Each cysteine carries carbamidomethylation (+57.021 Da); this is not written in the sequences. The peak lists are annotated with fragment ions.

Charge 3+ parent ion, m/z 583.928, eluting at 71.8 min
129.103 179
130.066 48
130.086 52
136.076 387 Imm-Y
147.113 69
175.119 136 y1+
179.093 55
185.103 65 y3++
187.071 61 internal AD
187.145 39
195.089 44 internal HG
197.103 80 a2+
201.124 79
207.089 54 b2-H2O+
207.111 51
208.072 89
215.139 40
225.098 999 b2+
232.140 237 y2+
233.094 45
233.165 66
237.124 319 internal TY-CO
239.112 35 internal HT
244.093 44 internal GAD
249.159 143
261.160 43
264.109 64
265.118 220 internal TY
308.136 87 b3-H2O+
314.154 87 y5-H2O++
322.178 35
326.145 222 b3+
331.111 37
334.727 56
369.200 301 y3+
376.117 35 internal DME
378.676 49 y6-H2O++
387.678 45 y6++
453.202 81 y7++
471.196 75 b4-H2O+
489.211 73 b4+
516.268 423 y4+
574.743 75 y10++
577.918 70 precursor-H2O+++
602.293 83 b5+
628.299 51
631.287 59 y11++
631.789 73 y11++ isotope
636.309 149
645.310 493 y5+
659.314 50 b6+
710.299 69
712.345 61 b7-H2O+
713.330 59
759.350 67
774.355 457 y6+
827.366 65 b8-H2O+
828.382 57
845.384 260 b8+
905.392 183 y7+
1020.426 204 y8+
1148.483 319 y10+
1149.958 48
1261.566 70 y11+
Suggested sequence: SHTYLGADMEEFHGR
Est. probability: 0.99
Matched intensity: 80%; Bonds covered: 13 of 14; Protein: Protein cereblon (CRBN, Q96SW2); Organism: Homo sapiens; Measured neutral mass: 1748.762 Da

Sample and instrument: The sample analysed here came from Homo sapiens. The sample: material: peripheral blood mononuclear cell nuclear extract; treatment: none (nuclear proteome); extract: nuclear extract, FASP digest; method: label-free, SAX fractionation; fraction: SAX pH 5. Fragmentation technique: HCD.